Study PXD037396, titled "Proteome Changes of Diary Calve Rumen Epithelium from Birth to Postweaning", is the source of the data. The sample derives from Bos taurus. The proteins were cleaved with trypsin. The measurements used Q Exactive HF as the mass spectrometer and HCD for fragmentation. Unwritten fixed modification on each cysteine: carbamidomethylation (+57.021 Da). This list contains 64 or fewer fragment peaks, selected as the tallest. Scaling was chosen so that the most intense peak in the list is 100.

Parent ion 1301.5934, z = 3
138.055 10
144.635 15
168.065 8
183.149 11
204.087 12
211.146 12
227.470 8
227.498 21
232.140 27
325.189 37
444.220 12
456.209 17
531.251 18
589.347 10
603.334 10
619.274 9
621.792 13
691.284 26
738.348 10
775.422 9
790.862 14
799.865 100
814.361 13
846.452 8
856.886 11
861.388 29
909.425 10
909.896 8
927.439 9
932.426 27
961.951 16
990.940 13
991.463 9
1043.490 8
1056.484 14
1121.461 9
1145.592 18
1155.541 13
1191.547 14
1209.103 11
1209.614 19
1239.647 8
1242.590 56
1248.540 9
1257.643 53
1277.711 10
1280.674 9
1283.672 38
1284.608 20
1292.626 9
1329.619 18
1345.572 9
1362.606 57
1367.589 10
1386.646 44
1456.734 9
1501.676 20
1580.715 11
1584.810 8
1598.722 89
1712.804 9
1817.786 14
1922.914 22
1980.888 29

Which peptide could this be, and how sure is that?
GLAPLHWADDDGNPTEQYPLNPN[Deamidated]GSPGGVAGICSPDGR (near certain, 98%)

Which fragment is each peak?
232.140 y2 +GR | 444.220 y4 +PD | 531.251 y5 +S | 691.284 y6 +C | 861.388 y8 +GI | 932.426 y9 +A | 1242.590 y13 | 621.792 y13²⁺ | 1329.619 y14 +S | 1386.646 y15 +G | 1501.676 y16 +N[Deamidated] | 1598.722 y17 +P | 799.865 y17²⁺ | 856.886 y18²⁺ +N | 1922.914 y20 +PL | 961.951 y20²⁺ | 1043.490 y21²⁺ +Y | 589.347 b6 | 775.422 b7 +W | 846.452 b8 +A | 1191.547 b11 +DDD | 1362.606 b13 +GN | 1817.786 b17 | 1980.888 b18 +Y | 990.940 b18²⁺ | 1580.715 y17-H2O | 790.862 y17-H2O²⁺ | 1345.572 b13-NH3 | 183.149 PL-CO internal | 211.146 PL internal | 325.189 PLN internal | 456.209 PTEQ internal | 619.274 PTEQY internal